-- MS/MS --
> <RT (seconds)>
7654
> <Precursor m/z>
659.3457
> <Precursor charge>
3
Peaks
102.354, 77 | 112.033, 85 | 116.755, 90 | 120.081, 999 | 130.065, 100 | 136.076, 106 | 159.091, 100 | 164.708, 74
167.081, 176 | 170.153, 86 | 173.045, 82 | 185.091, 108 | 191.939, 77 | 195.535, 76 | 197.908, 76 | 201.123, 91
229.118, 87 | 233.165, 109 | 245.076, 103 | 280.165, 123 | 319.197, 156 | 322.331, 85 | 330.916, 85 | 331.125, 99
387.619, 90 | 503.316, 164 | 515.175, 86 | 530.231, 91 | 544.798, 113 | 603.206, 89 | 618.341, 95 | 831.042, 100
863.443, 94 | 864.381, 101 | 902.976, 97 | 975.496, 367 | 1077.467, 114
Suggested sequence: ENSPSIIFIDEIDAIATK - 90%
Formula: C88H142N20O31
Backbone bonds with an ion: 6 of 17
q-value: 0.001
Protein match: 26S proteasome subunit P45 family protein (Bma-rpt-3, A0A1P6BIG0)
Measured neutral mass: 1975.015 Da
Annotation:
immonium F	120.081
int SP-H2O	167.081
int SP	185.091
int SI	201.123
int ID	229.118
int DE	245.076
y3	319.197
b3	331.125
y5	503.316
y10++	544.798
y6	618.341
y9	975.496

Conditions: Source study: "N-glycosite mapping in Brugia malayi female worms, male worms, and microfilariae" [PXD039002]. The sample originates from Brugia malayi. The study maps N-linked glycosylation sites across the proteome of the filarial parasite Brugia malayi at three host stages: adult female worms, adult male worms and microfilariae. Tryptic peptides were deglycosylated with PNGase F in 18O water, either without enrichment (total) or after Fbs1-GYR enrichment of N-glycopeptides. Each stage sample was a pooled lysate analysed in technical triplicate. Sample conditions: material: whole worms; time: adult female; treatment: PNGase F deglycosylation in 18O water; extract: total tryptic peptides (no enrichment). Digested with trypsin. Instrument = Q Exactive; fragmentation = HCD.